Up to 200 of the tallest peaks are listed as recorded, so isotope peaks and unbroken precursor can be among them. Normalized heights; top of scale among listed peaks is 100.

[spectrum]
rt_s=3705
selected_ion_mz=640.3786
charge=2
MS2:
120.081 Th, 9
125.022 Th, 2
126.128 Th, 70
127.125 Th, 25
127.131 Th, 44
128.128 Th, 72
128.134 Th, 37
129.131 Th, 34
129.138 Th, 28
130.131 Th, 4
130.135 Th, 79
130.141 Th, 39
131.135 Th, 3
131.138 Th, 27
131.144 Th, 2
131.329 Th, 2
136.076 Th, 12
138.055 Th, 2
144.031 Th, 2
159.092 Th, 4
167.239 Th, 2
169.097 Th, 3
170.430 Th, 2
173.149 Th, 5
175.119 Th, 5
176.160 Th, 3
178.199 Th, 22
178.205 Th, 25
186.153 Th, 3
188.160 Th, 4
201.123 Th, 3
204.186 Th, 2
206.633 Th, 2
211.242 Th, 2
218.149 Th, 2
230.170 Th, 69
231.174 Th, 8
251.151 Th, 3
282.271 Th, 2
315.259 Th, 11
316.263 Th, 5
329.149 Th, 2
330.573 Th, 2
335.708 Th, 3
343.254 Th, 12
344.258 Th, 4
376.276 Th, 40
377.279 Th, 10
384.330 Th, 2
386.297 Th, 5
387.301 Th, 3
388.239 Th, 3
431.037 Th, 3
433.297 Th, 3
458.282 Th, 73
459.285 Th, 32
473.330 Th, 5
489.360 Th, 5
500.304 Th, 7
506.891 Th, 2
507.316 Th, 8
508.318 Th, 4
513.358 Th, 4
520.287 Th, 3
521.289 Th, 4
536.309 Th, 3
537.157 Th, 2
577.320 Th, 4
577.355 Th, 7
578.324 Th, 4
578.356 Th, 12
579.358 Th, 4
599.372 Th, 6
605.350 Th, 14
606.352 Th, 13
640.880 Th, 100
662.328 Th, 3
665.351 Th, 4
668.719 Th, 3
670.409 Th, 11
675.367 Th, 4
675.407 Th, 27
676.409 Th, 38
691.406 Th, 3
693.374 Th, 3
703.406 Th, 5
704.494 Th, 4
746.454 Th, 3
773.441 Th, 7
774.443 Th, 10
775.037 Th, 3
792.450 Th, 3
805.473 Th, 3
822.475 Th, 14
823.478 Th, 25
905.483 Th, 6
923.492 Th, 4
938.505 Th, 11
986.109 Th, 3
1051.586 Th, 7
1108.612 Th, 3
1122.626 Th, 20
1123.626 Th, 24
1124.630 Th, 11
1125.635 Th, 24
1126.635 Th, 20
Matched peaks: y1 +K(tmt) = 376.276 | y2 +M = 507.316 | y3 +A = 578.356 | y4 +P = 675.407 | y5 +F = 822.475 | b1 +(tmt)-L = 343.254 | b2 +D = 458.282 | b3 +F = 605.350 | b5 +PA = 773.441 | a1 = 315.259 | a3 = 577.355 | imm. F = 120.081 | tag ion = 230.170 | tag reporter = 126.128 | tag reporter = 127.125 | tag reporter = 127.131 | tag reporter = 128.128 | tag reporter = 128.134 | tag reporter = 129.131 | tag reporter = 129.138 | tag reporter = 130.131 | tag reporter = 130.135 | tag reporter = 130.141 | tag reporter = 131.135 | tag reporter = 131.138 | tag reporter = 131.144 | tag ion 13C = 231.174 | a1 13C = 316.263 | b1 13C = 344.258 | y1 13C = 377.279 | b2 13C = 459.285 | y2 13C = 508.318 | y3 13C = 579.358
First choice: (tmt)-LDFPAMK(tmt)
Probability: 0.99
Monoisotopic mass: 1278.7412 Da | Bonds covered: 6 of 6 | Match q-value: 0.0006 | Source protein: Lactoylglutathione lyase (Glo1, Q9CPU0) | Taxon: Mus musculus

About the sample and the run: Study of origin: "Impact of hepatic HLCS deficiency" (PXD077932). In terms of species, the sample is from Mus musculus. Experimental condition: run type: fraction series; material: liver; genotype: Hlcs floxed; time: 24 h fasted; tmt mix: eGFP-injected control and iCre-injected Hlcs liver knockout; fraction: 4. Enzyme used for proteolysis: trypsin. Peptides were fragmented with HCD and the spectra were recorded on Orbitrap Fusion Lumos.